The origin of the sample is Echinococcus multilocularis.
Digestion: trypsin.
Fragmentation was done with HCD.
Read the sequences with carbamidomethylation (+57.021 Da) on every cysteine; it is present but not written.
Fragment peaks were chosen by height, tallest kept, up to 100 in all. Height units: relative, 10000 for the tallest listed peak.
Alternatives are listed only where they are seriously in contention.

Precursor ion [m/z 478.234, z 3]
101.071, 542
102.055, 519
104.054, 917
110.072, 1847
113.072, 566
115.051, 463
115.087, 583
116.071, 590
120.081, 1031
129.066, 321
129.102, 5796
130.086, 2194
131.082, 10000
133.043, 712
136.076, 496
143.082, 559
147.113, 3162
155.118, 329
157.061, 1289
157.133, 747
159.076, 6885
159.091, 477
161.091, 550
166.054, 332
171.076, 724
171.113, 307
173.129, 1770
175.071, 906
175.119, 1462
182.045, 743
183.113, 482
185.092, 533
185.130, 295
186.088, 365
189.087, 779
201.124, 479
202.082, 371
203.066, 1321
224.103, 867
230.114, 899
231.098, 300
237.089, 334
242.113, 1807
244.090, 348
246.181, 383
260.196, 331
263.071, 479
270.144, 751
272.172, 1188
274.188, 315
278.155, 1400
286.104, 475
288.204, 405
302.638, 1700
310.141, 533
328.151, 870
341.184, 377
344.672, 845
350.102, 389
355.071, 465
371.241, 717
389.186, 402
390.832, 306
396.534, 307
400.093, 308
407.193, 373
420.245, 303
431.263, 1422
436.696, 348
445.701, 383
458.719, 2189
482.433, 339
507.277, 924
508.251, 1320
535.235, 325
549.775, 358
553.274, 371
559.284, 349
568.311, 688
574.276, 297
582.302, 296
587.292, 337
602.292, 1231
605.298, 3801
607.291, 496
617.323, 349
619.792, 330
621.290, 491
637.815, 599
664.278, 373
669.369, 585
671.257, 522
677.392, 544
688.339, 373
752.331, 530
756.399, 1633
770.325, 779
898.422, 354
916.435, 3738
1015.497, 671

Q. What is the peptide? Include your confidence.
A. SAASTVCSTHGQVK
Confidence: 0.99

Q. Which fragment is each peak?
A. 147.113: y1+ +K, 246.181: y2+ +V, 431.263: y4+ +GQ, 669.369: y6+ +TH, 756.399: y7+ +S, 916.435: y8+ +C, 458.719: y8++, 1015.497: y9+ +V, 508.251: y9++, 602.292: y11++ +ST, 637.815: y12++ +A, 159.076: b2+ +SA, 230.114: b3+ +A, 129.102: y1-H2O+, 130.086: y1-NH3+, 898.422: y8-H2O+, 549.775: y10-H2O++, 131.082: a2+, 115.087: int(AA-CO), 143.082: int(AA), 161.091: int(ST-CO), 171.076: int(ST-H2O), 173.129: int(TV-CO), 183.113: int(TV-H2O), 186.088: int(GQ), 189.087: int(ST), 201.124: int(TV), 101.071: imm. Q, 110.072: imm. H, 133.043: imm. C(cam)
Probably co-isolated: SDM(ox)PTEMK (2+, m/z 477.70): 203.066: b2+, 278.155: y2+, 350.102: b3+, 407.193: y3+, 605.298: y5+, 752.331: y6+